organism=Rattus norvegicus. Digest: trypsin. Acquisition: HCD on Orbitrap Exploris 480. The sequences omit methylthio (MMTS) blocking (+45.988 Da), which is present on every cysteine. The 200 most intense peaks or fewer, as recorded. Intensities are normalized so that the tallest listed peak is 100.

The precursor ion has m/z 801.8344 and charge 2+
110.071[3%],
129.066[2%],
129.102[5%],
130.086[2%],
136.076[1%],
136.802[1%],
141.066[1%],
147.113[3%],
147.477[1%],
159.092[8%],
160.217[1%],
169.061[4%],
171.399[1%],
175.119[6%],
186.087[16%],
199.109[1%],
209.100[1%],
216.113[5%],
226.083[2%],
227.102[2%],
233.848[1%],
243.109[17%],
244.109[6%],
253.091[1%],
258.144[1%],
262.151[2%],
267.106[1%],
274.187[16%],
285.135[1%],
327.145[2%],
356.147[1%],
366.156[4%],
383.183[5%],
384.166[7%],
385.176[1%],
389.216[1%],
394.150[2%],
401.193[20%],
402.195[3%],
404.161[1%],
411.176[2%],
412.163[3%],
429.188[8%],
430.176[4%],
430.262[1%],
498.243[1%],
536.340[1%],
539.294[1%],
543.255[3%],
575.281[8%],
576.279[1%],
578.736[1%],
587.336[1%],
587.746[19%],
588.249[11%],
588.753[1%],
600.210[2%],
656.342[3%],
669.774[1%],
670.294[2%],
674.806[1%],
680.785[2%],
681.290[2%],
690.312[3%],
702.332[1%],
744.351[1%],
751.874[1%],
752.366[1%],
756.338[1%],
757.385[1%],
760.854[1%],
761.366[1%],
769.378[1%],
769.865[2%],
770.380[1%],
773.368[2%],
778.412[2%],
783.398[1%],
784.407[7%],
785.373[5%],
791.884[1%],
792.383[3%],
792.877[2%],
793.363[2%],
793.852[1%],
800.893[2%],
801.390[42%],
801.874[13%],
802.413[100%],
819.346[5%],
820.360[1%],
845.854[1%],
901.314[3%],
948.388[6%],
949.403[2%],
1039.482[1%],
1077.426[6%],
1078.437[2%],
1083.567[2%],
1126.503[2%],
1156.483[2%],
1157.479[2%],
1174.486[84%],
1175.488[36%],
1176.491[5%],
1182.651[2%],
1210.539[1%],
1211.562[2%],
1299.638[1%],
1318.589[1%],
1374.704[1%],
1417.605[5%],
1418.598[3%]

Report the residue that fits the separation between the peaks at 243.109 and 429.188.
The step is 186.079; tryptophan (W) has residue mass 186.079 and matches it.

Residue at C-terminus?
It is arginine (R).

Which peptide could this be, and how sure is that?
GQGWPEEEDGEDVR (confidence 0.99)

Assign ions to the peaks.
ion	m/z
immonium W	159.092
b2-NH3	169.061
y1	175.119
b2	186.087
PE-CO internal	199.109
GW-CO internal	216.113
b3-NH3	226.083
PE internal	227.102
b3	243.109
GW internal	244.109
y2	274.187
PEE internal	356.147
y3	389.216
a4	401.193
a4 isotope	402.195
b4-H2O	411.176
b4-NH3	412.163
b4	429.188
y5	575.281
y5 isotope	576.279
y10-H2O++	578.736
y10++	587.746
y10++ isotope	588.249
y10++ 2nd isotope	588.753
y11++	680.785
y11++ isotope	681.290
y6	690.312
y7	819.346
y8	948.388
y9	1077.426
y9 isotope	1078.437
y10-H2O	1156.483
y10-H2O isotope	1157.479
y10	1174.486
y10 isotope	1175.488
y10 2nd isotope	1176.491